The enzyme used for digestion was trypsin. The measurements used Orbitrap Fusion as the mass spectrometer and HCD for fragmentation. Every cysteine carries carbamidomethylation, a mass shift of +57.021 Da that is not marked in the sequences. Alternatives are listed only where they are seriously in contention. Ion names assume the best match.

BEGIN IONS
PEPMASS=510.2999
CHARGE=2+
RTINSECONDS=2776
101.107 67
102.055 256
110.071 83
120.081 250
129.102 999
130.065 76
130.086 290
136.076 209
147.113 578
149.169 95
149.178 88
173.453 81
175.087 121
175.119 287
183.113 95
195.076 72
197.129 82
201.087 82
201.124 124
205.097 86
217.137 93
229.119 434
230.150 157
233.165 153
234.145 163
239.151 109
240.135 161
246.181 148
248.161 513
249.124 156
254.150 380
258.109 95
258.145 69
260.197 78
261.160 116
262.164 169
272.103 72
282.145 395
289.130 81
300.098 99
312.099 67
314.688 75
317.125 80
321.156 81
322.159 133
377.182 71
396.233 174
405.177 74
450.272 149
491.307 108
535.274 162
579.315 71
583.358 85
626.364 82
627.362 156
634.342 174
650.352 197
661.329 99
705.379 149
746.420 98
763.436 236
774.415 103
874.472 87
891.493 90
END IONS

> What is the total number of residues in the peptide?
9 residues in total.

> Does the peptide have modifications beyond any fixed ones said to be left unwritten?
No.

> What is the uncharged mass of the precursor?
The calculation (m/z − 1.00728) × 2 returns 1018.585 Da.

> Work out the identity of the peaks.
y1 +K = 147.113; y2 +V = 246.181; y4 +GF = 450.272; y5 +E = 579.315; y6 +A = 650.352; y7 +I = 763.436; y8 +Q = 891.493; b7 = 774.415; y1-18 = 129.102; y1-17 = 130.086; y8-17 = 874.472; b2-18 = 239.151; b2-17 = 240.135; a1 = 101.107; a7 = 746.420; internal-AEG = 258.109; internal-AEGF = 405.177; Imm-E = 102.055; Imm-F = 120.081

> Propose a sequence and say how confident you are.
KQIAEGFVK
Estimated confidence: confident
Could also be: -